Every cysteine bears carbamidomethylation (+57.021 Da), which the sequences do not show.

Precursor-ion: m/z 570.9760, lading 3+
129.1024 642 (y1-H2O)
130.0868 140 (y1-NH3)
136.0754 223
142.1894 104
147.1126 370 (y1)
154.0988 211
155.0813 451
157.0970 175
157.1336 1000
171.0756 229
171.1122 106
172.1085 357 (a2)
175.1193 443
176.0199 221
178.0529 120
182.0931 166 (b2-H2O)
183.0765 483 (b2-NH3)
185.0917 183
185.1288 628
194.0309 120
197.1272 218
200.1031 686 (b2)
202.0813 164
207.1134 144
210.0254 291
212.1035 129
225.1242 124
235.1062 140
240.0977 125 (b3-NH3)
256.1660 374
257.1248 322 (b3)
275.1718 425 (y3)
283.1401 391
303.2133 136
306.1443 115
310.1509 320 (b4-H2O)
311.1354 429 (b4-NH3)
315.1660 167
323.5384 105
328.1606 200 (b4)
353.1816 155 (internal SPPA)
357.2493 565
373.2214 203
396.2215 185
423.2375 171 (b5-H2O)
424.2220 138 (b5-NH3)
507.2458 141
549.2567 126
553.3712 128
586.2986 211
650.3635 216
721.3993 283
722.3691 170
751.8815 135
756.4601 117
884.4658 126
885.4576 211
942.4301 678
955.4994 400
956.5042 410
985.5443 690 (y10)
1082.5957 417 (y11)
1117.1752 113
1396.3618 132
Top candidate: QAGAITSPPAALRSDAGK (fairly confident)
Chemical formula: C72H123N23O25; Theoretical neutral mass: 1709.9060 Da; Error: +0.1 ppm; Intensity explained: 36%; Bonds covered: 7 of 17; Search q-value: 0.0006; Protein's organism: Leishmania tarentolae; Neutral mass: 1709.906 Da; Order not shown by the fragments: Q1-A2, I5-S7, P9-D15, A16-G17
Looks chimeric with: AIAYAFAEKR, charge 2, m/z 570.31; its peaks: 175.1193 y1, 185.1288 b2, 256.1660 b3, 303.2133 y2, 650.3635 y5, 721.3993 y6, 884.4658 y7, 955.4994 y8

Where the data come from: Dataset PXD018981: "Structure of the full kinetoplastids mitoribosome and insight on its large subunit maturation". Species in the dataset: Leishmania tarentolae and Trypanosoma cruzi cruzi. Enzyme: trypsin. Acquired on Q Exactive with HCD.